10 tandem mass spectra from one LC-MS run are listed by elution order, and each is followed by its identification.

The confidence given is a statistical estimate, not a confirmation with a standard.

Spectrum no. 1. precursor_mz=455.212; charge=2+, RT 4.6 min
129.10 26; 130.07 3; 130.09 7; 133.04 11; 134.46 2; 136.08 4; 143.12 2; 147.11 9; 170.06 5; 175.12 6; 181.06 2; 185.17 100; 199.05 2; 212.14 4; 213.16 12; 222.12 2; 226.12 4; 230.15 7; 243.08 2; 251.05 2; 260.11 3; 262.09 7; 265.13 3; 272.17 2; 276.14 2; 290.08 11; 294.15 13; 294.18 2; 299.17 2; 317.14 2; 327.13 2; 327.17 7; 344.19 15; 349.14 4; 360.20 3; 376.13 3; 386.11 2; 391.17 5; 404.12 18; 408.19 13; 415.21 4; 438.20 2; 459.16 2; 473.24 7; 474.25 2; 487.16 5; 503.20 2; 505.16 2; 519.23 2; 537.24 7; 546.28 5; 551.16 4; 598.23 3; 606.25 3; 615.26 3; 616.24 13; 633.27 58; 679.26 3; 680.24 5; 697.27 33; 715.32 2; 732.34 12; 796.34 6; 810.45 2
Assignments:
129.10,y1-18
130.09,y1-17
133.04,Imm-C(cam)
147.11,y1
185.17,a2
213.16,b2
230.15,y2-64
260.11,internal-VC[Carbamidomethyl]
262.09,internal-NM[Oxidation]
276.14,y2-18
290.08,internal-C[Carbamidomethyl]E
294.15,y2
317.14,y5-64^2
344.19,y3-64
349.14,y5^2
386.11,internal-C[Carbamidomethyl]EN-18
391.17,y3-17
404.12,internal-C[Carbamidomethyl]EN
408.19,y3
473.24,y4-64
537.24,y4
551.16,internal-C[Carbamidomethyl]ENM[Oxidation]
633.27,y5-64
679.26,y5-18
680.24,y5-17
697.27,y5
732.34,y6-64
796.34,y6
Call: LVC[Carbamidomethyl]ENM[Oxidation]K, probability 99%
Modified residues: carbamidomethylation on C3 and oxidation on M6
Matched intensity: 78%
Precursor neutral mass: 908.409 Da
Stretches of unproven order: none

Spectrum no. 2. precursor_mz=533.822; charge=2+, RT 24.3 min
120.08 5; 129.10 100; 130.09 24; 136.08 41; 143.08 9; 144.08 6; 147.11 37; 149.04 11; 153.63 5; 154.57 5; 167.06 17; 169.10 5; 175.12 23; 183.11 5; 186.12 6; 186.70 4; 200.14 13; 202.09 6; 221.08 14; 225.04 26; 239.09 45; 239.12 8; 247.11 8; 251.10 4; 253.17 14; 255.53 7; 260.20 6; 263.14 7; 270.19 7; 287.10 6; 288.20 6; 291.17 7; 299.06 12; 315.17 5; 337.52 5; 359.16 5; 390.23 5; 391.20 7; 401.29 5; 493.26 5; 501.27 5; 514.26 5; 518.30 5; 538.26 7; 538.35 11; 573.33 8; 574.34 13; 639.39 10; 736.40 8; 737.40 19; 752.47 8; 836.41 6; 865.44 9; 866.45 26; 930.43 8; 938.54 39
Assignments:
169.10,b2-17
175.12,y1
186.12,b2
270.19,y2-18
288.20,y2
315.17,b3
401.29,y3
538.35,y4
639.39,y5
752.47,y6
938.54,y8
Call: KGELTHILR, probability 99%
Modified residues: none
Matched intensity: 17%
Precursor neutral mass: 1065.629 Da
Stretches of unproven order: none

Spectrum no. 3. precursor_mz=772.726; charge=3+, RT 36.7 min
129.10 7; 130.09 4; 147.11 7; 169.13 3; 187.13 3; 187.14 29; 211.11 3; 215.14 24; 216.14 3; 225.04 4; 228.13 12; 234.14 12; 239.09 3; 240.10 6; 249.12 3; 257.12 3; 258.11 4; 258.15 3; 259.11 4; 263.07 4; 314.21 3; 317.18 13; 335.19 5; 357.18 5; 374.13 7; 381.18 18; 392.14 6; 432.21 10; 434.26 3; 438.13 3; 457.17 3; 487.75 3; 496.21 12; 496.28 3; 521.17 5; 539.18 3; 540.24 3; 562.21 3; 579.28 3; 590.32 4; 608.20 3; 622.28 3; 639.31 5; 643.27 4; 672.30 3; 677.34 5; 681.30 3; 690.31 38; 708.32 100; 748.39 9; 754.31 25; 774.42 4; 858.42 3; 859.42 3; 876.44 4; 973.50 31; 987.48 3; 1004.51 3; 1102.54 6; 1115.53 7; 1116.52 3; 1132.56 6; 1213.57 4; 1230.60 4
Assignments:
129.10,y1-18
130.09,y1-17
147.11,y1
258.15,y2-18
590.32,y5
677.34,y6
748.39,y7
858.42,y8-18
859.42,y8-17
876.44,y8
987.48,y9-17
1004.51,y9
1115.53,y10-17
1132.56,y10
Call: LGNM[Oxidation]KPVNNTVQQQASNTVEK, probability 90%
Modified residues: oxidation on M4
Matched intensity: 13%
Precursor neutral mass: 2315.156 Da
Stretches of unproven order: L1-V11, N17-E20

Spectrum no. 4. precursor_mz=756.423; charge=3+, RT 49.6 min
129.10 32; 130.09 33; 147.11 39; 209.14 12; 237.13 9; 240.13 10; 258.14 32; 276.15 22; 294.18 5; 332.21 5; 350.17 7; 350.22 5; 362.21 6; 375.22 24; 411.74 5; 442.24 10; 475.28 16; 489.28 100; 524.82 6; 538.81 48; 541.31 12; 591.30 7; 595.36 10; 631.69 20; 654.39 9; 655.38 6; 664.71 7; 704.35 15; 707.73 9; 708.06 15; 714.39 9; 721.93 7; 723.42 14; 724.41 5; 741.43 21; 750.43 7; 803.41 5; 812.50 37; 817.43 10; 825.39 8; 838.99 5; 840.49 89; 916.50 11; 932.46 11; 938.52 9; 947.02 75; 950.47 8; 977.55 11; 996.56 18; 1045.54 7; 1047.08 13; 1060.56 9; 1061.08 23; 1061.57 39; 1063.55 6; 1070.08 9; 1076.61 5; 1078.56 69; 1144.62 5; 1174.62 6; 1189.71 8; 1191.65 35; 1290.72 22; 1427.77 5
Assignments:
129.10,y1-18
130.09,y1-17
147.11,y1
209.14,internal-VH-28
237.13,internal-VH
258.14,y2-18
276.15,y2
350.22,internal-HVI
362.21,b7-18^2
375.22,y3
411.74,b8-18^2
442.24,b4
489.28,b9^2
538.81,b10^2
541.31,b5
591.30,y5
595.36,b11^2
654.39,b6
704.35,internal-PRPHTD
714.39,y12^2
721.93,b13^2
723.42,b7-18
741.43,b7
750.43,p-18^3
812.50,a8
838.99,b15^2
840.49,b8
938.52,b17-17^2
947.02,b17^2
977.55,b9
996.56,b18^2
1047.08,y19-18^2
1060.56,y9-18
1061.08,b19^2
1076.61,b10
1078.56,y9
1174.62,y10-17
1189.71,b11
1191.65,y10
1290.72,y11
1427.77,y12
Call: RVGEVISVHVIPRPHTDVEK, probability 95% or RVGELVSVHVIPRPHTDVEK, probability 5%
Another sequence also explains some of the peaks.
Modified residues: none
Matched intensity: 80%
Precursor neutral mass: 2266.247 Da
Stretches of unproven order: R1-E4, P12-R13, P14-H15, T16-D17

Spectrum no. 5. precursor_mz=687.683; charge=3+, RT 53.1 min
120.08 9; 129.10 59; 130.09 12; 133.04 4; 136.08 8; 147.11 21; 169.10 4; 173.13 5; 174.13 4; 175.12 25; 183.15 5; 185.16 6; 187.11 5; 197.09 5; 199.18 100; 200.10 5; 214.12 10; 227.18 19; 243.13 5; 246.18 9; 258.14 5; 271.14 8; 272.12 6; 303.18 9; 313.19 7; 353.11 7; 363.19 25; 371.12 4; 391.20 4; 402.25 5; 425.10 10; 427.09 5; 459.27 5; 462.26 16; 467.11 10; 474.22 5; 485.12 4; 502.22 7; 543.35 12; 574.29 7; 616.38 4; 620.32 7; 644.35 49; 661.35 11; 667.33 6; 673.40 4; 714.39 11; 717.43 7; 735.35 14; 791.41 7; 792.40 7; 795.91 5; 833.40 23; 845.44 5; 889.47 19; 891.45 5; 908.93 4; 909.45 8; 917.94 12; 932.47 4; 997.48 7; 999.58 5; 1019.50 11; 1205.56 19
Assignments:
129.10,y1-18
130.09,y1-17
147.11,y1
199.18,a2
227.18,b2
258.14,y2-18
272.12,internal-VGD
363.19,y3
462.26,y4
661.35,y6
667.33,y13^2
795.91,y16^2
833.40,y8
908.93,y18-18^2
917.94,y18^2
932.47,y9
1019.50,y10
1205.56,y12
Call: LIEDSGLKGESVGDAQVSEK, probability 99%
Modified residues: none
Matched intensity: 48%
Precursor neutral mass: 2060.027 Da
Stretches of unproven order: E3-D4, S5-L7, G9-E10, G13-D14, A15-Q16, S18-E19

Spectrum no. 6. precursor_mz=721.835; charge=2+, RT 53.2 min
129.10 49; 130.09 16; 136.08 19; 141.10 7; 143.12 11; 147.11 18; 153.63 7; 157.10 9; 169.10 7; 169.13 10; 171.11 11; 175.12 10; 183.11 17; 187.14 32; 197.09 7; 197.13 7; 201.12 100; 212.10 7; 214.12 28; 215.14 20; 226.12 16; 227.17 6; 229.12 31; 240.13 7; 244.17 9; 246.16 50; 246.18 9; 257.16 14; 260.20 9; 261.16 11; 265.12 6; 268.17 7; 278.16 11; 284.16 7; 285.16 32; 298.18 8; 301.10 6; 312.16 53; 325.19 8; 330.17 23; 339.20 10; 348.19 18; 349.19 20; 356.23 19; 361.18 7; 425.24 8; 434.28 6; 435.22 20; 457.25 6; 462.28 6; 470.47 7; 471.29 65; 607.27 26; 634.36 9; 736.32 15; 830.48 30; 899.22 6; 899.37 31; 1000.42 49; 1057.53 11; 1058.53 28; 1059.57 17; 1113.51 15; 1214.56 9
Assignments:
129.10,y1-18
130.09,y1-17
136.08,Imm-Y
147.11,y1
187.14,internal-IT-28
197.13,internal-IT-18
201.12,a2
215.14,internal-IT
229.12,b2
261.16,y2
265.12,internal-TY
312.16,b3-18
330.17,b3
348.19,y3
425.24,b4-18
435.22,y4
607.27,y6
736.32,y7
899.37,y8
1000.42,y9
1113.51,y10
1214.56,y11
Call: DITLTYEGDSSNK, probability 99%
Modified residues: none
Matched intensity: 50%
Precursor neutral mass: 1441.655 Da
Stretches of unproven order: D1-I2, G8-D9

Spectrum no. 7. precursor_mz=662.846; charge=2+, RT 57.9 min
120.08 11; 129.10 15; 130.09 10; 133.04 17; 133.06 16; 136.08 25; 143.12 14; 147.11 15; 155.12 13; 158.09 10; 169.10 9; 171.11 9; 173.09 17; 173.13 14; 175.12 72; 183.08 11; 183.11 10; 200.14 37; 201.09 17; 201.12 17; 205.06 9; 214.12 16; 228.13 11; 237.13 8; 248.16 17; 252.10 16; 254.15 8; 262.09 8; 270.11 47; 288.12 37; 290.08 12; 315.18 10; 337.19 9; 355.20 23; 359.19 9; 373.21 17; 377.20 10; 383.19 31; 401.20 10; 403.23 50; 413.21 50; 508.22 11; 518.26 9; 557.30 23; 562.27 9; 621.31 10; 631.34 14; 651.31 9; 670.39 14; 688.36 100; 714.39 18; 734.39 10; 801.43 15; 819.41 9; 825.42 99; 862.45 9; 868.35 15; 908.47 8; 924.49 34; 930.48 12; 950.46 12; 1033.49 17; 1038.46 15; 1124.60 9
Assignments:
143.12,internal-GI-28
158.09,y1-17
171.11,internal-GI
173.09,a2
173.13,internal-SL-28
175.12,y1
183.08,b2-18
183.11,internal-SL-18
201.09,b2
201.12,internal-SL
237.13,internal-VH
270.11,b3-18
288.12,b3
373.21,a4
383.19,b4-18
401.20,b4
403.23,y3
413.21,y7^2
518.26,y4
631.34,y5
688.36,y6
825.42,y7
924.49,y8
1124.60,y10
Call: EASLVHGIDLDR, probability 99%
Modified residues: none
Matched intensity: 56%
Precursor neutral mass: 1323.677 Da
Stretches of unproven order: E1-A2, L10-D11

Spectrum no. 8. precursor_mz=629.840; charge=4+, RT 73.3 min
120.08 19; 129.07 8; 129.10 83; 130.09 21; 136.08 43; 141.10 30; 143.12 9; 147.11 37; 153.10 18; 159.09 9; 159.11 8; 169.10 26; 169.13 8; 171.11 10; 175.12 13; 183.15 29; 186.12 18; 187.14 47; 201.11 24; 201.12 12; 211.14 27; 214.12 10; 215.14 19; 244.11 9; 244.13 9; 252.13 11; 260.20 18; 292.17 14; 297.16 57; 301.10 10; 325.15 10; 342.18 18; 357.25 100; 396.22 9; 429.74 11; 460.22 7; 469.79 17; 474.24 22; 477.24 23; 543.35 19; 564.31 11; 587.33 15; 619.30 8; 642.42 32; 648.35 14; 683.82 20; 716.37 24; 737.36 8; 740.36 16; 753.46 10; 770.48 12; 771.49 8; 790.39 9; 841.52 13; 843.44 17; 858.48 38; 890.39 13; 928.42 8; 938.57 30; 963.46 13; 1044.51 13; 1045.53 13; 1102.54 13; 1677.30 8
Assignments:
129.10,y1-18
130.09,y1-17
136.08,Imm-Y
147.11,y1
260.20,y2
292.17,b2
297.16,internal-PAQ
357.25,y3
396.22,internal-VPAQ
460.22,b4-17
469.79,y9^2
477.24,b4
543.35,y5
619.30,b10^2
642.42,y6
683.82,b11^2
737.36,b6
740.36,b12^2
770.48,y7
841.52,y8
938.57,y9
Call: YKGQPYKENEELVPAQVSVPLK, probability 99%
Modified residues: none
Matched intensity: 47%
Precursor neutral mass: 2515.331 Da
Stretches of unproven order: Y1-K2, G3-Q4, P5-Y6, K7-E10, S18-V19

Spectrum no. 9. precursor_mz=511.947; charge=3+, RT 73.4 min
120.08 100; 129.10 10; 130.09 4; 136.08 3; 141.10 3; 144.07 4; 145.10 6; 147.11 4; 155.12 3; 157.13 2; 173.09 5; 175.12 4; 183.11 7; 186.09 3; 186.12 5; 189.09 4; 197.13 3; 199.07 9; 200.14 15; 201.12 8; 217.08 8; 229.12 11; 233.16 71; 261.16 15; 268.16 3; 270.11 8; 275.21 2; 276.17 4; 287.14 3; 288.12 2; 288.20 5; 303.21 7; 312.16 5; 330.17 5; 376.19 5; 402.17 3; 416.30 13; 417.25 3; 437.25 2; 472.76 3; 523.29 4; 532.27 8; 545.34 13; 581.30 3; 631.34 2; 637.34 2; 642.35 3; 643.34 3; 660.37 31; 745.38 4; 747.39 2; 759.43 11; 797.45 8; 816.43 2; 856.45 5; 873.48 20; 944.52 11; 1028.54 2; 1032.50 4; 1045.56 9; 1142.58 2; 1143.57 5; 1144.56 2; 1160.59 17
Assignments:
120.08,Imm-F
129.10,y1-18
130.09,y1-17
145.10,internal-TA-28
147.11,y1
173.09,internal-TA
186.09,internal-AN
189.09,internal-DT-28
199.07,internal-DT-18
200.14,y3-17^2
201.12,internal-ID-28
217.08,internal-DT
229.12,internal-ID
233.16,a2
261.16,b2
270.11,internal-DTA-18
287.14,internal-TAN
288.12,internal-DTA
303.21,y2
312.16,internal-IDT-18
330.17,internal-IDT
376.19,internal-FID
402.17,internal-DTAN
416.30,y3
437.25,y7^2
472.76,y8^2
523.29,y9^2
545.34,y4
637.34,y11^2
642.35,y5-18
643.34,b6-18
660.37,y5
759.43,y6
856.45,b8-18
873.48,y7
944.52,y8
1028.54,y9-17
1045.56,y9
1142.58,y10-18
1143.57,y10-17
1160.59,y10
Call: LFIDTANVDEIRK, probability 99%
Modified residues: none
Matched intensity: 85%
Precursor neutral mass: 1532.819 Da
Stretches of unproven order: L1-F2

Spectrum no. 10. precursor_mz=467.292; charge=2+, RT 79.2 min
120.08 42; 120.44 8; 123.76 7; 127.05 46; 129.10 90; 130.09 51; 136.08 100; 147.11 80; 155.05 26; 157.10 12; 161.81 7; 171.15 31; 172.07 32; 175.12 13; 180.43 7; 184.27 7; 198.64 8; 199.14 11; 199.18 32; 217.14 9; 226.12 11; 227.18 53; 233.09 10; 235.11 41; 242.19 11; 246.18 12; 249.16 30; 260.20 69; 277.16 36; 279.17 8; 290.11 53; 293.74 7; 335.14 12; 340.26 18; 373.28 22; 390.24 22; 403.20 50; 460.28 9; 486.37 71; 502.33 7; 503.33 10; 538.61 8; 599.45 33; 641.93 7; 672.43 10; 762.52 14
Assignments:
129.10,y1-18
130.09,y1-17
136.08,Imm-Y
147.11,y1
155.05,b2-17
172.07,b2
199.18,internal-IL-28
227.18,internal-IL
242.19,y2-18
249.16,internal-YI-28
260.20,y2
277.16,internal-YI
335.14,b3
373.28,y3
390.24,internal-YIL
486.37,y4
503.33,internal-YILL
599.45,y5
762.52,y6
Call: GNYILLLK, probability 99%
Modified residues: none
Matched intensity: 63%
Precursor neutral mass: 932.569 Da
Stretches of unproven order: G1-N2

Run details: Sample conditions: organism: Clostridium kluyveri-dominated enrichment culture; material: cell pellet; medium: mineral medium. Proteins were digested with trypsin. Fragment spectra were generated by HCD and measured on Q Exactive.